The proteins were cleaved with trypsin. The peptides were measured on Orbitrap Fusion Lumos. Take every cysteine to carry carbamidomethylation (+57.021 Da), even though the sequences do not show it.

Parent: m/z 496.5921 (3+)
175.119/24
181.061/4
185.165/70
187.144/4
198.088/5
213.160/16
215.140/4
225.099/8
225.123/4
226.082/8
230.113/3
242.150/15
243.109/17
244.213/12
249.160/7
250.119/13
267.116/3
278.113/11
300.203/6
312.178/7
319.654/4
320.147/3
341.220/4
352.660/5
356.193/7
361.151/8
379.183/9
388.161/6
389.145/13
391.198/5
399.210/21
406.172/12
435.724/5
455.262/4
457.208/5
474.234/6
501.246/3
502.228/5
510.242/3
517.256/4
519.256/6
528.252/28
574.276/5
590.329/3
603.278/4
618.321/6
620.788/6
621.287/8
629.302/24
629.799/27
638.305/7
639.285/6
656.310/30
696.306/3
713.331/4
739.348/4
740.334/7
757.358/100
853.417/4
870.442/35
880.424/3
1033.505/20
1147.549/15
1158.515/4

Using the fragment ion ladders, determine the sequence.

At charge 3+, a precursor m/z of 496.5921 gives a neutral mass of 1486.754 Da.

y series (read from the C-terminus; start 19.018, water plus a proton):
y1 175.119: +156.101 = R
y2 312.178: +137.059 = H
y3 399.210: +87.032 = S
y4 528.252: +129.042 = E
y5 656.310: +128.058 = Q
y6 757.358: +101.048 = T
y7 870.442: +113.084 = L/I
y8 1033.505: +163.063 = Y
y9 1147.549: +114.044 = N
End of the y ladder to MH+: 340.21 = residues not identified by this step

The b series is read from the N-terminus and starts from a proton (1.007):
b2 213.160: +212.153 = a gap consistent with L/I + V
b3 341.220: +128.060 = Q
b4 455.262: +114.042 = N
b5 618.321: +163.059 = Y

So far the sequence reads <212.153>QNYLTQESHR, with masses in place of the unread parts. L = Leu or Ile.

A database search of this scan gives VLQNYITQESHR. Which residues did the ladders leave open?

The gap of 212.153 is VL, calculated 212.152.
The whole peptide comes to 1486.753 Da, against 1486.754 measured.

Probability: 0.99
Assigned peaks: 175.119 y1, 185.165 a2, 187.144 IT-CO internal, 213.160 b2, 215.140 IT internal, 225.099 SH internal, 230.113 TQ internal, 242.150 LQ internal, 243.109 QN internal, 250.119 NY-CO internal, 278.113 NY internal, 312.178 y2, 319.654 y5-H2O^2+, 320.147 y5-NH3^2+, 341.220 b3, 356.193 LQN internal, 379.183 y6^2+, 391.198 NYI internal, 399.210 y3, 406.172 QNY internal, 435.724 y7^2+, 455.262 b4, 510.242 y4-H2O, 517.256 y8^2+, 519.256 LQNY internal, 528.252 y4, 574.276 y9^2+, 590.329 a5, 618.321 b5, 629.302 y10-H2O^2+, 629.799 y10-NH3^2+, 638.305 y10^2+, 639.285 y5-NH3, 656.310 y5, 739.348 y6-H2O, 740.334 y6-NH3, 757.358 y6, 853.417 y7-NH3, 870.442 y7, 1033.505 y8, 1147.549 y9